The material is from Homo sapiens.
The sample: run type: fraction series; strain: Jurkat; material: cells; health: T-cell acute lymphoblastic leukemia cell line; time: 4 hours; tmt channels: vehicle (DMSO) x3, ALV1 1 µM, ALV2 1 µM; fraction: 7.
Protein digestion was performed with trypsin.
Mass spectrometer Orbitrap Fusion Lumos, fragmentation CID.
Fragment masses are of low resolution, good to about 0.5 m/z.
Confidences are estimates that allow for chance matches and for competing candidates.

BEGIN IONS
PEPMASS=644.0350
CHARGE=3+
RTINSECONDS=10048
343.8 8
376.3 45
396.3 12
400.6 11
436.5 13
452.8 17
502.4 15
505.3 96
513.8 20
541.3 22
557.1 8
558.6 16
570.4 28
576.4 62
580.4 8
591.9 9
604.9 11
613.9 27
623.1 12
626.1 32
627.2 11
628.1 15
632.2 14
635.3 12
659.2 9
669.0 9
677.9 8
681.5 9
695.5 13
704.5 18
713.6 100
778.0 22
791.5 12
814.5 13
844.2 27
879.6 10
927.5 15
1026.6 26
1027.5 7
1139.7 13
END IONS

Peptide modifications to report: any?
Yes. To be listed: carbamidomethylation on C7 and a TMT 6/10/11-plex tag on K16.

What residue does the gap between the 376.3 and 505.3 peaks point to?
Spacing 129.0 -> glutamate (E), residue mass 129.0.

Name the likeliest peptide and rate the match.
  TAAPTVC(cam)LLVLSQAEK(tmt), 99%

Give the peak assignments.
| m/z | ion |
|---|---|
| 713.6 | b14 2+ |
| 505.3 | y2 |
| 576.4 | y3 |
| 376.3 | y1 |
| 570.4 | b11 2+ |
| 613.9 | b12 2+ |
| 844.2 | y13 2+ |
| 1026.6 | b10 |
| 778.0 | b15 2+ |
| 541.3 | b6 |
| 513.8 | b10 2+ |
| 704.5 | y4 |
| 452.8 | y6 2+ |
| 502.4 | y7 2+ |
| 927.5 | b9 |
| 695.5 | y10 2+ |
| 1139.7 | b11 |
| 814.5 | b8 |
| 791.5 | y5 |
| 396.3 | y5 2+ |
| 604.9 | b12-H2O 2+ |
| 879.6 | y14 2+ |
| 669.0 | b13-H2O 2+ |
| 343.8 | y4-H2O 2+ |
| 677.9 | b13 2+ |
| 1027.5 | b10 isotope |

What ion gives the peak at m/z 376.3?
The peak at m/z 376.3 is assigned to y1, which represents the last residue (K), charge 1+.

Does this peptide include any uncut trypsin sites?
It has none.

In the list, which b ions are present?
b6, b8, b9, b10, b11, b12, b13, b14 and b15.

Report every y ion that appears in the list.
y1, y2, y3, y4, y5, y6, y7, y10, y13 and y14.